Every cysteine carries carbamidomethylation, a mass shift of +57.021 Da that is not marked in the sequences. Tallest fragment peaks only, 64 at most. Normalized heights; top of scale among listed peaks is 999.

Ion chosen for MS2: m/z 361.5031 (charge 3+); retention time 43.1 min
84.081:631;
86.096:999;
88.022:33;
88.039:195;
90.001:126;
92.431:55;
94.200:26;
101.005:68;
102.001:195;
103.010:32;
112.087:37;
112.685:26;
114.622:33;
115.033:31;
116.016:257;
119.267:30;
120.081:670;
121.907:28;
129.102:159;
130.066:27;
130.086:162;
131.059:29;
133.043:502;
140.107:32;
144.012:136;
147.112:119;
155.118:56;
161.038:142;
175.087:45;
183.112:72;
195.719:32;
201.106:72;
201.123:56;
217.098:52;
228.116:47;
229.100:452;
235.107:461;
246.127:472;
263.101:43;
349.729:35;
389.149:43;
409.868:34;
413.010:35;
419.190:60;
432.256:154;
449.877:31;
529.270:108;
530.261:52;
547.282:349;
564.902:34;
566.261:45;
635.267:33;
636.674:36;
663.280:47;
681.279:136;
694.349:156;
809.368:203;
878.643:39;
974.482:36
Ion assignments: 84.081: Imm-K-NH3; 86.096: Imm-L/I; 88.039: Imm-D; 112.087: Imm-R-NH3; 120.081: Imm-F; 129.102: y1-H2O; 130.066: y2-NH3^2; 130.086: y1-NH3; 133.043: a1; 147.112: y1; 235.107: internal DF-CO; 246.127: a2; 263.101: internal DF; 389.149: b3; 432.256: y3; 529.270: y4-H2O; 530.261: y4-NH3; 547.282: y4; 694.349: y5; 809.368: y6
Assignment: CLDFDREK
Confidence: 99%
Lower-ranked matches: n/a
Mods: only the fixed ones
Chemical formula: C45H71N13O16S
Theoretical neutral mass: 1081.4862 Da
Precursor mass error: +1.1 ppm
Bonds covered: 5 of 7
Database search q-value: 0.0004
Protein match: Urease subunit alpha (ureA, P14916)
Taxon: Helicobacter pylori
Observed mass: 1081.487 Da
Stretches of unproven order: C1-L2, R6-E7

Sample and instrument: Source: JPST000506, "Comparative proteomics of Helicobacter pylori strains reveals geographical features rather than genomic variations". The sample: organism: Helicobacter pylori. Protease used: trypsin.